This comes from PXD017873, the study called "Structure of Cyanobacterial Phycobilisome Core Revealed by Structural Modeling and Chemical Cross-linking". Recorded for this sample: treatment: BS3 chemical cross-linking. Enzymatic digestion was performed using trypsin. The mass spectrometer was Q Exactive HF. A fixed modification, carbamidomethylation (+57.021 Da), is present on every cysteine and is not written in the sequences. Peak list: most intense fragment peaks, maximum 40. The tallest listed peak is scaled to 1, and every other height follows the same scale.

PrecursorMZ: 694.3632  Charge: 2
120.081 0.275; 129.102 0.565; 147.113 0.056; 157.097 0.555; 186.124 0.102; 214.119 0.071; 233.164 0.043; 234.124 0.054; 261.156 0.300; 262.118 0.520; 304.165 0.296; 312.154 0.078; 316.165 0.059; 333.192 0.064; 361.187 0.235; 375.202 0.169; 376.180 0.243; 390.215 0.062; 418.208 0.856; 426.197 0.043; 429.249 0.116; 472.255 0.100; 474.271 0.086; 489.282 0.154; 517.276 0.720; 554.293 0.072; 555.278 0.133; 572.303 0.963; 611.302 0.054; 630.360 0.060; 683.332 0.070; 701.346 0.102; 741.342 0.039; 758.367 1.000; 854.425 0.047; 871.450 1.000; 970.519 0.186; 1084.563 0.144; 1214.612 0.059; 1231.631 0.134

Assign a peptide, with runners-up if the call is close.
1) [Carbamyl]-IFNVLGEPVDNK	high

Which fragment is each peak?
y7 758.367, y8 871.450, y5 572.303, b3 418.208, b4 517.276, a1 129.102, b1 157.097, FN internal 262.118, y2 261.156, b2 304.165, immonium F 120.081, y3 376.180, FNV internal 361.187, y9 970.519, a4 489.282, y10 1084.563, y11 1231.631, y5-NH3 555.278, NV-CO internal 186.124, y6 701.346, FNVL internal 474.271, PVD internal 312.154, y5-H2O 554.293, NV internal 214.119, y6-H2O 683.332, a3 390.215, b5 630.360, y11-NH3 1214.612, y1 147.113, FN-CO internal 234.124, y8-NH3 854.425, PVDN internal 426.197, y7-NH3 741.342